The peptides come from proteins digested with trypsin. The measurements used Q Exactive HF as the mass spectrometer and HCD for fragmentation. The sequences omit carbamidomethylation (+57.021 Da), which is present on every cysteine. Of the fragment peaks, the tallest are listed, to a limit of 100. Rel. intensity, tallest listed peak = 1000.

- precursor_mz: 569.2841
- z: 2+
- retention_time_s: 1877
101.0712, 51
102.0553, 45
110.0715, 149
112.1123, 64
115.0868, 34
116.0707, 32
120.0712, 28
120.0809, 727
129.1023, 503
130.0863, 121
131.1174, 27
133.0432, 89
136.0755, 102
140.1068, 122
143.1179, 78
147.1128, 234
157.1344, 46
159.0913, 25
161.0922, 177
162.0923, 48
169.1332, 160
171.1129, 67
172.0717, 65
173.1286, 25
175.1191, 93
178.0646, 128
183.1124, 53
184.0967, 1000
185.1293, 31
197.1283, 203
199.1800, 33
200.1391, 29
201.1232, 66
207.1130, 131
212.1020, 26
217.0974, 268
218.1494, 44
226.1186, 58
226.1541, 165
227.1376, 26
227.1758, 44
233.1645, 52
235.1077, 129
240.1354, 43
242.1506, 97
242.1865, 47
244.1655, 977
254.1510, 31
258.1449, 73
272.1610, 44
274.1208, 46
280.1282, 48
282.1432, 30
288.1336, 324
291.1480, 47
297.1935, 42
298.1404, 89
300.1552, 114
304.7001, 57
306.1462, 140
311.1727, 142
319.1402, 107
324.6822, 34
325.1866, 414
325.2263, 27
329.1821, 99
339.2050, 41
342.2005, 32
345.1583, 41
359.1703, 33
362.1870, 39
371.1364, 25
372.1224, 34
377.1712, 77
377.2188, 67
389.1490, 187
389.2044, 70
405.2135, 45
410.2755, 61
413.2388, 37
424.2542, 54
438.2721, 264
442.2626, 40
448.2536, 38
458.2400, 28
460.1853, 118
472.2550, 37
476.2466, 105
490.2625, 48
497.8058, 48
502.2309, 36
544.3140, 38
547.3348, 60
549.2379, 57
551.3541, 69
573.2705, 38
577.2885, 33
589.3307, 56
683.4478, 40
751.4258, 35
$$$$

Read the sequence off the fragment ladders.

The precursor at m/z 569.2841, charge 2+, has a neutral mass of 1136.554 Da.

Series: y; read from: C-terminus; start: water plus a proton (19.018):
y2 161.0922: +142.0744 = perhaps A + A
y ion 389.2044: +228.1122 = a gap (could be D + L/I, or E + V, or M + P, in either order)
y ion 549.2379: +160.0335 = C(+57.02)
MH+ minus the last y ion: 588.32 = a gap (residues unknown)

b ions: N-terminus first, starting mass one proton (1.007):
b2 235.1077: +234.1004 = a gap (could be A + Y, or F + S, or H + P, in either order)
b3 306.1462: +71.0385 = A
b4 405.2135: +99.0673 = V
b5 476.2466: +71.0331 = A
b6 589.3307: +113.0841 = L/I

So far the sequence reads [234.1004 Da]AVALC[228.1122 Da][142.0744 Da], with masses in place of the unread parts. L is written for L/I.

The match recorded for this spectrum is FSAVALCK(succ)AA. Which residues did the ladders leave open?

234.1004 = FS (calculated 234.100)
228.1122 = K(succ) (calculated 228.111)
142.0744 = AA (calculated 142.074)
Calculated mass 1136.554 Da; observed 1136.554 Da.

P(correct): 99%
Annotation: {"120.08": "imm(F)", "133.04": "imm(C(cam))", "161.09": "y2", "207.11": "a2", "217.10": "b2-H2O", "235.11": "b2", "240.14": "internal SAV-H2O", "242.15": "internal AVA", "258.14": "internal SAV", "288.13": "b3-H2O", "306.15": "b3", "329.18": "internal SAVA", "345.16": "internal ALC", "377.22": "a4", "389.20": "y3", "405.21": "b4", "448.25": "a5", "458.24": "b5-H2O", "460.19": "internal CK(succ)A", "476.25": "b5", "502.23": "internal LCK(succ)", "549.24": "y4", "573.27": "internal ALCK(succ)", "589.33": "b6"}